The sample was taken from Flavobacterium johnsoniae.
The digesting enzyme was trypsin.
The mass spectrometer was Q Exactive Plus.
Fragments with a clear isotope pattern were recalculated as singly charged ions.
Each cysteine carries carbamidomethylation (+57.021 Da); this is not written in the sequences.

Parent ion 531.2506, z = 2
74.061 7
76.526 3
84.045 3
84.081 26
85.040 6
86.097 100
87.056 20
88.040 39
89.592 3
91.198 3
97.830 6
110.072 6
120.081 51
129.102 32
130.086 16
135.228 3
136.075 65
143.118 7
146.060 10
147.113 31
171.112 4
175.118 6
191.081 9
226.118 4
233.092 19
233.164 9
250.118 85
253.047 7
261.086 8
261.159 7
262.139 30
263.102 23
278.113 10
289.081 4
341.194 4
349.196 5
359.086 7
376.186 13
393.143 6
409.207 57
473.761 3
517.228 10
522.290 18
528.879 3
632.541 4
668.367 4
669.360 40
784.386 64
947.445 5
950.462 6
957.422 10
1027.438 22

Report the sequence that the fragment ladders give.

The precursor m/z of 531.2506 at charge 2+ translates to a neutral mass of 1060.487 Da.

y-ion series, C-terminus onward, starting at 19.018 (water plus a proton):
y1 147.113: +128.095 = K
y2 262.139: +115.026 = D
y3 409.207: +147.068 = F
y4 522.290: +113.083 = L/I
y5 669.360: +147.070 = F
y6 784.386: +115.026 = D
y7 947.445: +163.059 = Y
End of the y ladder to MH+: 114.05 = N

b series from the N-terminal end, starting value H+ (1.007):
b2 278.113: +277.106 = a gap that fits N + Y (order open)
b3 393.143: +115.030 = D

Match: NYDFIFDK, calculated mass 1060.487 Da. The steps do not tell L from I, so the letters chosen there are not shown by the ladders.

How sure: 0.99
Labelled peaks:
y1	147.113
y2	262.139
y3	409.207
y4	522.290
y5	669.360
y6	784.386
y7	947.445
b2	278.113
b3	393.143
y1-H2O	129.102
y1-NH3	130.086
b2-NH3	261.086
a1	87.056
a2	250.118
internal-FI-CO	233.164
internal-FI	261.159
internal-DF	263.102
internal-DFI	376.186
K-NH3 immonium	84.081
L/I immonium	86.097
D immonium	88.040
F immonium	120.081
Y immonium	136.075